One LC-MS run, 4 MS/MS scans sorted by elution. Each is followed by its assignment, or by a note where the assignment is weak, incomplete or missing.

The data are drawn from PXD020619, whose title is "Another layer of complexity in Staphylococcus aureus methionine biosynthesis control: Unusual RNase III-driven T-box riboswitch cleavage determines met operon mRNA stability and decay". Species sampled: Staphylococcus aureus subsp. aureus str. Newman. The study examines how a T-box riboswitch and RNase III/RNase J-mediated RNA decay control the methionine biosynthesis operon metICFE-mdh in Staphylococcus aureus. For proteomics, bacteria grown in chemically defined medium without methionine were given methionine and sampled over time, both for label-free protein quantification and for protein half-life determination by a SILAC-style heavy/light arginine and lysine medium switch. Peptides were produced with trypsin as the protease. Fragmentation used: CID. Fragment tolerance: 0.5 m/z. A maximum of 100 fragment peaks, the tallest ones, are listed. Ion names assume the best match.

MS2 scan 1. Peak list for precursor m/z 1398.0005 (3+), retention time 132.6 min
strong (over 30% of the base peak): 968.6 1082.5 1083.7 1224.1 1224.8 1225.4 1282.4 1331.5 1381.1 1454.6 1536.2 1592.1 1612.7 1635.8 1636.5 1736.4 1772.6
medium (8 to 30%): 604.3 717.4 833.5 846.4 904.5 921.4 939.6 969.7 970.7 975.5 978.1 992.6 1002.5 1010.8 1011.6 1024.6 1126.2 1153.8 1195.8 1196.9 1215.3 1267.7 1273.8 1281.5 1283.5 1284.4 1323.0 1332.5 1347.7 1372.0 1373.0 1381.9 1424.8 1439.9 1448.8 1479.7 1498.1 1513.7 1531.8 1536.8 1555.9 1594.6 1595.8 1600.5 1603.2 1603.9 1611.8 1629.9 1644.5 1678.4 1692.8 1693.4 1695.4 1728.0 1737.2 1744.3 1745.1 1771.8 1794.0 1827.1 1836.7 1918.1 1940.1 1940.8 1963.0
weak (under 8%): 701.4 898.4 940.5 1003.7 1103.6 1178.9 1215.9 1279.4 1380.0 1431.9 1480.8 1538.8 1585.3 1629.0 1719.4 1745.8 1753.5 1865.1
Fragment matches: [(921.4, "b9"), (1011.6, "y18++"), (1103.6, "b11-NH3"), (1224.8, "y22++"), (1282.4, "y23++"), (1331.5, "y24++"), (1380.0, "b25++"), (1381.1, "y25++"), (1454.6, "y26++"), (1536.2, "y27++"), (1600.5, "y28++"), (1611.8, "b15-NH3"), (1629.0, "b15"), (1635.8, "y29++"), (1692.8, "y30++"), (1736.4, "y31++"), (1771.8, "y32++"), (1836.7, "y33++"), (1918.1, "y34++"), (1940.1, "b18")]
Proposed peptide: AGEVYEASNAQYFVVDPVMVC[Carbamidomethyl]KGEDEVLN[Deamidated]PGNTEAM[Oxidation]IK with an M+1 precursor
Posterior probability: 40%
Other possibilities: AGEVYEASNAQYFVVDPVMVC[Carbamidomethyl]KGEDEVLNPGN[Deamidated]TEAM[Oxidation]IK with an M+1 precursor 15%; AGEVYEASNAQ[Deamidated]YFVVDPVMVC[Carbamidomethyl]KGEDEVLNPGNTEAM[Oxidation]IK with an M+1 precursor 10%; other 35%

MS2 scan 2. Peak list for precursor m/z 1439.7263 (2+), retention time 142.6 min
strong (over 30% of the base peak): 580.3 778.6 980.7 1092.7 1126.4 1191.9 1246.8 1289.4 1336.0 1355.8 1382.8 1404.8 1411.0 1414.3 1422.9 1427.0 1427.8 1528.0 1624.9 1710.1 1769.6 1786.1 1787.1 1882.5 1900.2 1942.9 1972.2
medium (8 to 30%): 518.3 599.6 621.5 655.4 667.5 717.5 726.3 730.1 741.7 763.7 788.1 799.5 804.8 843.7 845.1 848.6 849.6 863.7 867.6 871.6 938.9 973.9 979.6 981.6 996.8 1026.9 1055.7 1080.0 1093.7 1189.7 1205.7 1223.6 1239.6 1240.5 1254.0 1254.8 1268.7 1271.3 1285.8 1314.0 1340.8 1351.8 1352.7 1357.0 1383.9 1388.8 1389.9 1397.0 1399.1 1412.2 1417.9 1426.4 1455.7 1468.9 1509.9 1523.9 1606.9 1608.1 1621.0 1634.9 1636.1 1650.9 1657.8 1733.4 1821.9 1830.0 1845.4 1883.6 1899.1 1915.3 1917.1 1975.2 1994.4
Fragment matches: [(655.4, "y5"), (843.7, "b8"), (849.6, "y7-H2O"), (867.6, "y7"), (979.6, "y8-NH3"), (980.7, "b9"), (981.6, "b9 M+1"), (996.8, "y8"), (1254.8, "y10"), (1289.4, "y22++"), (1351.8, "b12"), (1352.7, "b12 M+1"), (1355.8, "y11"), (1357.0, "y11 M+1"), (1427.0, "y12"), (1427.8, "y12 M+1"), (1509.9, "y13-H2O"), (1523.9, "b14"), (1528.0, "y13"), (1606.9, "b15-H2O"), (1624.9, "b15"), (1786.1, "y15"), (1787.1, "y15 M+1"), (1899.1, "y16")]
Proposed peptide: IGMISEIVHLEETATEEEVLNELNR[Label:13C(6)15N(4)]
Posterior probability: 99%

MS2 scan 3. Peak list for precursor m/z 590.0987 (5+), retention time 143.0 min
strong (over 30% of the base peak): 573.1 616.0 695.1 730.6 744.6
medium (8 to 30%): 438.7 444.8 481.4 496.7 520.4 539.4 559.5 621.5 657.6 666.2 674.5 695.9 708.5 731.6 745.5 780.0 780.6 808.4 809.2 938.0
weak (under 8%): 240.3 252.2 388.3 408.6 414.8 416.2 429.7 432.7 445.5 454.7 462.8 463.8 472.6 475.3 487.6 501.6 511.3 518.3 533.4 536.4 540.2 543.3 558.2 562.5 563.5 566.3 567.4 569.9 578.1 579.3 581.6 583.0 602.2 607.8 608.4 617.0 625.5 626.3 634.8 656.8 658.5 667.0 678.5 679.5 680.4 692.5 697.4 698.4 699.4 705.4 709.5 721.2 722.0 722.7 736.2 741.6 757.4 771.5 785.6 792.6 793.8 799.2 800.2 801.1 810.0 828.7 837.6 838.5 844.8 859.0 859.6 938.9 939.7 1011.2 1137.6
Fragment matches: [(252.2, "y2"), (496.7, "y13+++"), (520.4, "b13+++"), (536.4, "y4"), (539.4, "y14+++"), (559.5, "b9++"), (573.1, "y15+++"), (616.0, "b10++"), (621.5, "y11++"), (666.2, "b11++"), (695.1, "y12++"), (708.5, "y6"), (709.5, "y6 M+1"), (730.6, "b12++"), (744.6, "y13++"), (780.0, "b13++"), (808.4, "y14++"), (859.0, "y15++")]
Proposed peptide: VK[Label:13C(6)15N(2)]R[Label:13C(6)15N(4)]EDAVWDLTQVFADFAEGDFHPK[Label:13C(6)15N(2)]
Posterior probability: 99%

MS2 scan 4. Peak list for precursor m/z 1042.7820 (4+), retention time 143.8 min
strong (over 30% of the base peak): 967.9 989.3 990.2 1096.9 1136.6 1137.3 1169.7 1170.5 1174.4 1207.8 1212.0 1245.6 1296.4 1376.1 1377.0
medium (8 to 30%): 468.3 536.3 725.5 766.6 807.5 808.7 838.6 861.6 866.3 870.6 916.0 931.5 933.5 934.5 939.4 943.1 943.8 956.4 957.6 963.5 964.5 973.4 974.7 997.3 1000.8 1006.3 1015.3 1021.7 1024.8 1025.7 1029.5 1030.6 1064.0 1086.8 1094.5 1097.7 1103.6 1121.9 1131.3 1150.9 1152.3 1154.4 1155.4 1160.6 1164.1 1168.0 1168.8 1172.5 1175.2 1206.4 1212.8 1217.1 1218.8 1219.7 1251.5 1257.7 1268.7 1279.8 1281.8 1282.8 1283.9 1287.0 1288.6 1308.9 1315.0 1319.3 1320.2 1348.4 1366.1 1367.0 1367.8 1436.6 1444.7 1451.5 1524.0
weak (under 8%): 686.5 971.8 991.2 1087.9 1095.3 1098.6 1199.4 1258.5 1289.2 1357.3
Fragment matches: [(468.3, "y4"), (536.3, "b5"), (725.5, "y6"), (861.6, "y7"), (931.5, "b17++"), (974.7, "y8"), (989.3, "b18++"), (1096.9, "y19++"), (1103.6, "y9"), (1154.4, "y20++"), (1174.4, "y31+++"), (1212.0, "y21++ or y32+++"), (1218.8, "y10"), (1219.7, "y10 M+1"), (1281.8, "b11"), (1376.1, "y25++"), (1436.6, "y12"), (1524.0, "y13")]
Proposed peptide: LGIDHIDLYQLHGGTIDDPLDETISAFDELK[Label:13C(6)15N(2)]QEGIIR[Label:13C(6)15N(4)]
Posterior probability: 99%